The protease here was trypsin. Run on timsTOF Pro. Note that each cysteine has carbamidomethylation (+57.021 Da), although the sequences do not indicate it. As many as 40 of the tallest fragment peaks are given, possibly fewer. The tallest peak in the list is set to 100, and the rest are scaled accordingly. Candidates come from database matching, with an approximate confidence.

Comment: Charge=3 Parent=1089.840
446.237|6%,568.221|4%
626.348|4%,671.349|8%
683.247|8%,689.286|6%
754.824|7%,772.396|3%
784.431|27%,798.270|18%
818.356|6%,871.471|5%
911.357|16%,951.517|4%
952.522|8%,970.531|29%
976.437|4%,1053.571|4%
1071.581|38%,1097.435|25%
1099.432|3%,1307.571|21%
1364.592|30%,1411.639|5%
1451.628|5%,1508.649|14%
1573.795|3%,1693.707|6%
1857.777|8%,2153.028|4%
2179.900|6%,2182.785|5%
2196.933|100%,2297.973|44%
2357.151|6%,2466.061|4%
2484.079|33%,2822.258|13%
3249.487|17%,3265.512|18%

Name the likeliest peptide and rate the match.
QLGFPGAISVTPGGQYGEGSGPIWLDDM(ox)NCK
Match probability: 95%

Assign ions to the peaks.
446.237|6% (b4),568.221|4% (y4)
626.348|4% (?),671.349|8% (b7)
683.247|8% (y5),689.286|6% (?)
754.824|7% (y13(2+)),772.396|3% (?)
784.431|27% (b8),798.270|18% (y6)
818.356|6% (?),871.471|5% (b9)
911.357|16% (y7),951.517|4% (?)
952.522|8% (b10-H2O),970.531|29% (b10)
976.437|4% (?),1053.571|4% (b11-H2O)
1071.581|38% (b11),1097.435|25% (y8)
1099.432|3% (?),1307.571|21% (y10)
1364.592|30% (y11),1411.639|5% (y27(2+))
1451.628|5% (y12),1508.649|14% (y13)
1573.795|3% (b16),1693.707|6% (?)
1857.777|8% (y16),2153.028|4% (?)
2179.900|6% (y20-NH3),2182.785|5% (?)
2196.933|100% (y20),2297.973|44% (y21)
2357.151|6% (b24),2466.061|4% (y23-H2O)
2484.079|33% (y23),2822.258|13% (y27)
3249.487|17% (?),3265.512|18% (?)

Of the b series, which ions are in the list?
b4, b7, b8, b9, b10, b11, b16 and b24.

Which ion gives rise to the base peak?
The ion at m/z 2196.933 is y20, corresponding to the last 20 residues (PGGQYGEGSGPIWLDDMNCK), charge 1+.

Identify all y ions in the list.
y4, y5, y6, y7, y8, y10, y11, y12, y13, y16, y20, y21, y23 and y27.